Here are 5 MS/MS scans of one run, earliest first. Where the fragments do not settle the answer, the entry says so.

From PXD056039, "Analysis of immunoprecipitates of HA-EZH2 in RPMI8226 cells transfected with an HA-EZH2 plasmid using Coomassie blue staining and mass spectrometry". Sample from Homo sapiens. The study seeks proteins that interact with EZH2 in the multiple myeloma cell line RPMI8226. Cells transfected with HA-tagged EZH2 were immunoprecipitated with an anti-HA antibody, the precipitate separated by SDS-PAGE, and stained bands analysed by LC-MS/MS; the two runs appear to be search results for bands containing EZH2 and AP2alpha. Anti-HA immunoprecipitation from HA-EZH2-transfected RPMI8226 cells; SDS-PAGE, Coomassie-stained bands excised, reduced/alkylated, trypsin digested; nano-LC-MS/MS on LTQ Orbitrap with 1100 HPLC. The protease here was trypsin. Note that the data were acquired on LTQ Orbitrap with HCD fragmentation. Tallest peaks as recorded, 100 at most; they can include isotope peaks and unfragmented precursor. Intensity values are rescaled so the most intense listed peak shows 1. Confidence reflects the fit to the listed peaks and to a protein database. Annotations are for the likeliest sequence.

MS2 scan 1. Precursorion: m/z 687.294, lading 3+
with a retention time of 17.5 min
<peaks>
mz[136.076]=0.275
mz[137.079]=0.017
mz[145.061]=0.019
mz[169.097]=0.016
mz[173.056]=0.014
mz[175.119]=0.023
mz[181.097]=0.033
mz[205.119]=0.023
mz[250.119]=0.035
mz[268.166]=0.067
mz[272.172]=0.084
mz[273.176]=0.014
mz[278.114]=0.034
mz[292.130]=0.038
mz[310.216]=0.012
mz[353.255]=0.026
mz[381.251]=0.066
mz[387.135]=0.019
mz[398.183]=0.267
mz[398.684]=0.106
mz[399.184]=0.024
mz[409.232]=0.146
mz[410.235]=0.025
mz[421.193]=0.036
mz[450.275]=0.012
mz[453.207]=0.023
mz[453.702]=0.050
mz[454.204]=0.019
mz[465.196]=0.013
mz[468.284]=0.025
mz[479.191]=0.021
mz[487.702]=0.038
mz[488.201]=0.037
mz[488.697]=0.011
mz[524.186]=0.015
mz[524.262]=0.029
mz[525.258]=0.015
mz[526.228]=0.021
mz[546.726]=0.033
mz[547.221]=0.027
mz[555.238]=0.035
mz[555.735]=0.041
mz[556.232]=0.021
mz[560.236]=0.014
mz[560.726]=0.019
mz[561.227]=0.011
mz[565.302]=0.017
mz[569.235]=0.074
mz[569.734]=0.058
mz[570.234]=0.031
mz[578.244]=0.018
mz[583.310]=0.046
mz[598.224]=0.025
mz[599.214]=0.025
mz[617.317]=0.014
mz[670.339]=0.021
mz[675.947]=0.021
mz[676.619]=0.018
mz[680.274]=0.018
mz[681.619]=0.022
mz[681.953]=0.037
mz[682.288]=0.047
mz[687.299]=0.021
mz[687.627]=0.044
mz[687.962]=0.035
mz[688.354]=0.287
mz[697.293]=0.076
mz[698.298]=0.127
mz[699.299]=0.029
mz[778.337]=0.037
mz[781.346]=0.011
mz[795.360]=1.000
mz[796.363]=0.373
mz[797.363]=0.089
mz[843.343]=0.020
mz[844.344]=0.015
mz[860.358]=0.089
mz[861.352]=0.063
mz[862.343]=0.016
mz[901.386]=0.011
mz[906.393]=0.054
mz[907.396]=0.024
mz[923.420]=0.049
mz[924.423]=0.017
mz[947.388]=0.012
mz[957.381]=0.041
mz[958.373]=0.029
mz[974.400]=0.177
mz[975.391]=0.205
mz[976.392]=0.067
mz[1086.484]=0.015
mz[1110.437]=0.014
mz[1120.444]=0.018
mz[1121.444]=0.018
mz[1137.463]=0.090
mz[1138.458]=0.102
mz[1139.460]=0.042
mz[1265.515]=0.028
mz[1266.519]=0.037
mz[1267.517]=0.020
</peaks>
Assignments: 175.12 y1 +R, 272.17 y2 +P, 409.23 y3 +H, 205.12 y3++, 524.26 y4 +D, 795.36 y6 +PC[Propionamide], 398.18 y6++, 923.42 y7 +Q, 1086.48 y8 +Y, 173.06 b2 +DG, 598.22 b6, 697.29 b7 +V, 860.36 b8 +Y, 974.40 b9 +N, 487.70 b9++, 1137.46 b10 +Y, 569.24 b10++, 1265.52 b11 +Q, 778.34 y6-NH3, 906.39 y7-NH3, 453.21 y7-H2O++, 453.70 y7-NH3++, 957.38 b9-NH3, 479.19 b9-NH3++, 1120.44 b10-NH3, 560.73 b10-NH3++, 145.06 a2, 681.62 p-NH3+++, 687.30 p+++, 250.12 internal YN-CO, 278.11 internal YN, 292.13 internal YQ, 387.14 internal PC[Propionamide]D, 136.08 Imm-Y, 137.08 Imm-Y M+1, 273.18 y2 M+1, 398.68 y6++ M+1, 399.18 y6++ M+2, 410.24 y3 M+1, 454.20 y7-NH3++ M+1, 488.20 b9++ M+1, 561.23 b10-NH3++ M+1, 569.73 b10++ M+1, 570.23 b10++ M+2, 681.95 p-NH3+++ M+1, 682.29 p-NH3+++ M+2, 796.36 y6 M+1, 797.36 y6 M+2, 907.40 y7-NH3 M+1, 924.42 y7 M+1, 1121.44 b10-NH3 M+1, 1138.46 b10 M+1, 1139.46 b10 M+2, 1266.52 b11 M+1, 1267.52 b11 M+2
Rank 1: DGSSNHVYNYQPC[Propionamide]DHPR
Assignment confidence: medium, 75%
Neutral mass: 2058.860 Da

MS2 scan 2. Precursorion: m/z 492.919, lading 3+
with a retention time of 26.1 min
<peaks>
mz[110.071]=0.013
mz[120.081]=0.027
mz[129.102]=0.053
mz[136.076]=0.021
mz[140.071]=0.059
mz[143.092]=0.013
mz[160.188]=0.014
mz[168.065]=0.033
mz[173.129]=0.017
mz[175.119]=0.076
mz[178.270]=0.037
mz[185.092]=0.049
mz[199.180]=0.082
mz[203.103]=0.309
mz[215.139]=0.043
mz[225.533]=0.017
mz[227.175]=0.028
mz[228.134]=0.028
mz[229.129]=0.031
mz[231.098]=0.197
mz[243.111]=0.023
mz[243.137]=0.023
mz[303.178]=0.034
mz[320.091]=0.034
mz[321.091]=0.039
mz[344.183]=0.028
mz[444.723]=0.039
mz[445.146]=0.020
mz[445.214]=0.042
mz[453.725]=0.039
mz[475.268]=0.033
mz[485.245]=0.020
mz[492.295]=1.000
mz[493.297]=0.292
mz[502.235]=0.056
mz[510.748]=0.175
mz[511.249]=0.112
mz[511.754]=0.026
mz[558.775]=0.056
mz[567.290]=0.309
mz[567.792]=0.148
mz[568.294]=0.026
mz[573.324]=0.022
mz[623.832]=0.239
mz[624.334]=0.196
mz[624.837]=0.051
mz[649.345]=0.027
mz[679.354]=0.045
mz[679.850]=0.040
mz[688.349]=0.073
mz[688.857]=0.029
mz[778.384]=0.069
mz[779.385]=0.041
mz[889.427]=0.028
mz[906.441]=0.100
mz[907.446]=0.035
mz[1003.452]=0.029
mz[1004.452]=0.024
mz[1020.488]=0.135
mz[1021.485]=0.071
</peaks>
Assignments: 175.12 y1 +R, 303.18 y2 +Q, 649.35 y4 +W[Dioxidation]K, 778.38 y5 +E, 906.44 y6 +Q, 453.73 y6++, 1020.49 y7 +N, 510.75 y7++, 567.29 y8++ +L, 623.83 y9++ +I, 688.35 y10++ +E, 231.10 b2 +TE, 344.18 b3 +I, 889.43 y6-NH3, 444.72 y6-H2O++, 445.21 y6-NH3++, 1003.45 y7-NH3, 502.24 y7-NH3++, 558.78 y8-NH3++, 679.35 y10-H2O++, 203.10 a2, 199.18 internal IL-CO, 227.18 internal IL, 228.13 internal LN, 243.11 internal NQ, 511.25 y7++ M+1, 511.75 y7++ M+2, 567.79 y8++ M+1, 568.29 y8++ M+2, 624.33 y9++ M+1, 624.84 y9++ M+2, 679.85 y10-H2O++ M+1, 688.86 y10++ M+1, 779.39 y5 M+1, 907.45 y6 M+1, 1004.45 y7-NH3 M+1, 1021.49 y7 M+1
Rank 1: TEILNQEW[Dioxidation]KQR
Assignment confidence: fairly high, 90%
Molecular formula: C63H101N19O22
Matched intensity: 62%
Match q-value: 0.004
Protein's organism: Homo sapiens
Neutral mass: 1475.735 Da

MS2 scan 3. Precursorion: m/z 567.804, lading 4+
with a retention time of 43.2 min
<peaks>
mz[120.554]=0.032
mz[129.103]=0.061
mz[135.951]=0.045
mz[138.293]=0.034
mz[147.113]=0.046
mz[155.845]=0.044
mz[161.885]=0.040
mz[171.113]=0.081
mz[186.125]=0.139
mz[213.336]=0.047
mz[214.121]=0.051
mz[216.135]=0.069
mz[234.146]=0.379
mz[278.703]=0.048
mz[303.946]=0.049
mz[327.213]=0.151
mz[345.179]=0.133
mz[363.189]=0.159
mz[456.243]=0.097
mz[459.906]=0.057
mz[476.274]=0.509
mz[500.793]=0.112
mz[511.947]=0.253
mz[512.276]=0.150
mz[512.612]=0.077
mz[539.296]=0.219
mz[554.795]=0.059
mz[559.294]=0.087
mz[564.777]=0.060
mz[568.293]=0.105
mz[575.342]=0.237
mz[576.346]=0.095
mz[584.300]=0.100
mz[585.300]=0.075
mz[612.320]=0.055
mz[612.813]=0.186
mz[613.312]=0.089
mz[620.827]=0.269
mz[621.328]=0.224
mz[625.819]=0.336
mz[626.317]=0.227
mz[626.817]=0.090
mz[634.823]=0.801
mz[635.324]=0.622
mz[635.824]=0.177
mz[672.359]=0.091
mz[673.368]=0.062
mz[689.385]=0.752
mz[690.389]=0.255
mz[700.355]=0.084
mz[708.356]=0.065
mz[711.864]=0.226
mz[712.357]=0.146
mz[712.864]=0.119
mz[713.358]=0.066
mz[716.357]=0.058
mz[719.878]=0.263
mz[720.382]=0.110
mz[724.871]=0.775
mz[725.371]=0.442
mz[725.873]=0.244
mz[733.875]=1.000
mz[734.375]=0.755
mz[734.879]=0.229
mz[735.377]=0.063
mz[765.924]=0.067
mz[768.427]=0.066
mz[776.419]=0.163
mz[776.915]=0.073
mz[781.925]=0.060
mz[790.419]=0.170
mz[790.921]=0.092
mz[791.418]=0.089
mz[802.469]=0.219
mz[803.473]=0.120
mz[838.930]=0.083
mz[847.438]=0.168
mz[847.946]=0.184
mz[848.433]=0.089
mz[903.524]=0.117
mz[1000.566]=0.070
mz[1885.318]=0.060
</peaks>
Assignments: 147.11 y1 +K, 234.15 y2 +S, 363.19 y3 +E, 476.27 y4 +L, 575.34 y5 +V, 689.39 y6 +N, 802.47 y7 +I, 903.52 y8 +T, 1000.57 y9 +P, 500.79 y9++, 327.21 b3 +GRL, 539.30 b5 +PN[Deamidated], 584.30 b11++, 634.82 b12++ +T, 733.88 b14++ +PT, 790.42 b15++ +I, 847.44 b16++ +N, 129.10 y1-H2O, 216.14 y2-H2O, 345.18 y3-H2O, 672.36 y6-NH3, 625.82 b12-H2O++, 724.87 b14-H2O++, 838.93 b16-NH3++, 186.13 internal NV-CO, 214.12 internal NV, 576.35 y5 M+1, 626.32 b12-H2O++ M+1, 626.82 b12-H2O++ M+2, 635.32 b12++ M+1, 635.82 b12++ M+2, 673.37 y6-NH3 M+1, 690.39 y6 M+1, 725.37 b14-H2O++ M+1, 725.87 b14-H2O++ M+2, 734.38 b14++ M+1, 734.88 b14++ M+2, 735.38 b14++ M+3, 790.92 b15++ M+1, 791.42 b15++ M+2, 803.47 y7 M+1, 847.95 b16++ M+1
Rank 1: GRLPN[Deamidated]NSSRPSTPTINVLESK
Assignment confidence: fairly high, 95%
Molecular formula: C95H162N30O34
Matched intensity: 73%
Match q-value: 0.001
Protein's organism: Homo sapiens
Neutral mass: 2267.187 Da

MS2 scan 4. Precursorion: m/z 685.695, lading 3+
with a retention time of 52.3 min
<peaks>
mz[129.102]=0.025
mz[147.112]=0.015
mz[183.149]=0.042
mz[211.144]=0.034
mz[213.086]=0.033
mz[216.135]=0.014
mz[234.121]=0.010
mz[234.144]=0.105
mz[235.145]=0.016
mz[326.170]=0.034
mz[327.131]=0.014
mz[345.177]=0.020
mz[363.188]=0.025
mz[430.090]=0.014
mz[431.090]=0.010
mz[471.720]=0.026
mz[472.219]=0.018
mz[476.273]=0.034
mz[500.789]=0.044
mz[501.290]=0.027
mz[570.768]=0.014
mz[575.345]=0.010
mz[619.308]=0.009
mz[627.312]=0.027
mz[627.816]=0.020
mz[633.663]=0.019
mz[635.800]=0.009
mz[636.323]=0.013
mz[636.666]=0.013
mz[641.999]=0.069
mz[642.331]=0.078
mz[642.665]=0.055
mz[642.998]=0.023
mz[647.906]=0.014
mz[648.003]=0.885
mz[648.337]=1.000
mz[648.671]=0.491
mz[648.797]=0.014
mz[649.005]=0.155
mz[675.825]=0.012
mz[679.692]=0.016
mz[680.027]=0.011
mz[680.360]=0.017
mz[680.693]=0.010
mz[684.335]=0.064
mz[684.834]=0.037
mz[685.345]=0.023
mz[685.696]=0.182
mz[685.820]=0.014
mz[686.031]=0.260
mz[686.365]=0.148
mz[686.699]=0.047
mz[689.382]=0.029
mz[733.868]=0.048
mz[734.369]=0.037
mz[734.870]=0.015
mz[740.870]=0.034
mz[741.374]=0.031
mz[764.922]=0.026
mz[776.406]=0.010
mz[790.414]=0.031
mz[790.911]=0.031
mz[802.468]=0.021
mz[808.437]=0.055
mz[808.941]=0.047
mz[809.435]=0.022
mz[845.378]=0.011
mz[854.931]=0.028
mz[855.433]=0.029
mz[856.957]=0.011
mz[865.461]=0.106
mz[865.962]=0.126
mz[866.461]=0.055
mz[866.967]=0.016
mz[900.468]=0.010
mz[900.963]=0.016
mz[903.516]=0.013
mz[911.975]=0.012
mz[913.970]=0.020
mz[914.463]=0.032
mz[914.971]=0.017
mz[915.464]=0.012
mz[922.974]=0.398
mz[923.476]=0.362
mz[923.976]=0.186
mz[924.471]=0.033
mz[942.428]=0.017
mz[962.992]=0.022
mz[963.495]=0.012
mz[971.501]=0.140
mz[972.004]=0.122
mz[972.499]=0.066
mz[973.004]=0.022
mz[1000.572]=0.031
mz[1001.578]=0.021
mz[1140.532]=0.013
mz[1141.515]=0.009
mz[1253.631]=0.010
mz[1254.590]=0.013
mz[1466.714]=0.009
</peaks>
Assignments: 147.11 y1 +K, 234.14 y2 +S, 363.19 y3 +E, 476.27 y4 +L, 575.35 y5 +V, 689.38 y6 +N, 802.47 y7 +I, 903.52 y8 +T, 1000.57 y9 +P, 500.79 y9++, 764.92 y14++, 808.44 y15++ +S, 865.46 y16++ +N, 922.97 y17++ +N[Deamidated], 971.50 y18++ +P, 648.00 y18+++, 211.14 b2 +LP, 326.17 b3 +N[Deamidated], 627.31 b12++, 740.87 b14++ +IN, 790.41 b15++ +V, 129.10 y1-H2O, 216.14 y2-H2O, 345.18 y3-H2O, 913.97 y17-H2O++, 914.46 y17-NH3++, 962.99 y18-NH3++, 183.15 a2, 679.69 p-H2O+++, 685.70 p+++, 213.09 internal PN[Deamidated], 327.13 internal PN[Deamidated]N, 501.29 y9++ M+1, 627.82 b12++ M+1, 648.34 y18+++ M+1, 648.67 y18+++ M+2, 649.01 y18+++ M+3, 680.03 p-H2O+++ M+1, 680.36 p-H2O+++ M+2, 680.69 p-H2O+++ M+3, 686.03 p+++ M+1, 686.37 p+++ M+2, 686.70 p+++ M+3, 741.37 b14++ M+1, 790.91 b15++ M+1, 808.94 y15++ M+1, 865.96 y16++ M+1, 866.46 y16++ M+2, 866.97 y16++ M+3, 914.97 y17-NH3++ M+1, 923.48 y17++ M+1, 923.98 y17++ M+2, 924.47 y17++ M+3, 963.50 y18-NH3++ M+1, 972.00 y18++ M+1, 972.50 y18++ M+2, 973.00 y18++ M+3, 1001.58 y9 M+1
Rank 1: LPN[Deamidated]NSSRPSTPTINVLESK
Assignment confidence: fairly high, 95%
Alternative assignments: LPNN[Deamidated]SSRPSTPTINVLESK - very low, 5%
The doubt is over which residue is modified.
Molecular formula: C87H147N25O32
Matched intensity: 87%
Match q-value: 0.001
Protein's organism: Homo sapiens
Neutral mass: 2054.063 Da

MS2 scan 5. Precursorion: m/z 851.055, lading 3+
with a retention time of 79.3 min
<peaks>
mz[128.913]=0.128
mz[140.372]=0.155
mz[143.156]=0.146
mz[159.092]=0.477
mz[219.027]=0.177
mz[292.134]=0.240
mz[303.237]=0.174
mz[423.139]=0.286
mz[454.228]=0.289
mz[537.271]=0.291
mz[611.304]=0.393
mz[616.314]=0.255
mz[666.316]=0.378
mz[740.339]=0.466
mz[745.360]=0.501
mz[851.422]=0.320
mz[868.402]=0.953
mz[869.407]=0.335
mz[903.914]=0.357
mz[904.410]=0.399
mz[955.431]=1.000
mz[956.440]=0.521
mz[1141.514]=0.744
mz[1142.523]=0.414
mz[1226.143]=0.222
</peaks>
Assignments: 611.30 y5, 740.34 y6 +E, 868.40 y8 +GA, 955.43 y9 +S, 1141.51 y10 +W, 903.91 y16++, 292.13 b2 +M[Dioxidation]K, 616.31 b5 +PNI, 745.36 b6 +E, 454.23 internal PNIE, 537.27 internal PPENV, 666.32 internal PPENVE, 159.09 Imm-W, 869.41 y8 M+1, 904.41 y16++ M+1, 956.44 y9 M+1, 1142.52 y10 M+1
Rank 1: M[Dioxidation]KPNIEPPENVEWSGAEASMFR
Assignment confidence: low, 40%
Neutral mass: 2550.143 Da